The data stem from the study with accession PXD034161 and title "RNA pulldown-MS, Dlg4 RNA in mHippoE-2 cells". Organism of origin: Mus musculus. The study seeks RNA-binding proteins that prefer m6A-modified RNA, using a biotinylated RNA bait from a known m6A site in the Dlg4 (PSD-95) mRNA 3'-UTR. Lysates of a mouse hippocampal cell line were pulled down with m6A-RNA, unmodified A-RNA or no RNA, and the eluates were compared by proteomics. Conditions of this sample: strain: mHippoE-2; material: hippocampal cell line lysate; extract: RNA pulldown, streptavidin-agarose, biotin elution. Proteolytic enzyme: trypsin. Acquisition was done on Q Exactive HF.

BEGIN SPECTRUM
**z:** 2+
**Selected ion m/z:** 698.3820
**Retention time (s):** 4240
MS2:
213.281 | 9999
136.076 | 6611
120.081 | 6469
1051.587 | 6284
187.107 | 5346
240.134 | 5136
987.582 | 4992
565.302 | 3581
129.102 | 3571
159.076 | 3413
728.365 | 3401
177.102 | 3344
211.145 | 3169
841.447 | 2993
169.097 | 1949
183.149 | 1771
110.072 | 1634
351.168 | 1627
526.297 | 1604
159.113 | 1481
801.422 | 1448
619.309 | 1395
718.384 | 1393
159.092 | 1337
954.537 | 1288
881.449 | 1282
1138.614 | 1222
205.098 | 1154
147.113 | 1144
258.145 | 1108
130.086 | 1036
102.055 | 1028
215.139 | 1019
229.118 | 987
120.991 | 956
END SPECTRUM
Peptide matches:
1) VSASPLLYTLM(ox)GK, 0.99
Modifications: oxidation on M11
Chemical formula: C63H106N14O19S
Share of listed intensity explained: 66%
Bonds covered: 9 of 12
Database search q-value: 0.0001
From protein: Transferrin receptor protein 1 (Tfrc, Q62351)
Neutral mass: 1394.749 Da
Residues the ladder does not order: V1-S2, T9-L10, M11-G12
Marked peaks: 129.102 y1-18 | 130.086 y1-17 | 136.076 imm Y | 147.113 y1 | 159.076 internal SA | 159.113 a2 | 169.097 b2-18 | 183.149 internal PL-28 | 187.107 b2 | 211.145 internal PL | 215.139 internal TL | 240.134 b3-18 | 258.145 b3 | 351.168 y3 | 526.297 y9^2 | 565.302 y5 | 728.365 y6 | 841.447 y7 | 954.537 y8 | 987.582 y9-64 | 1051.587 y9 | 1138.614 y10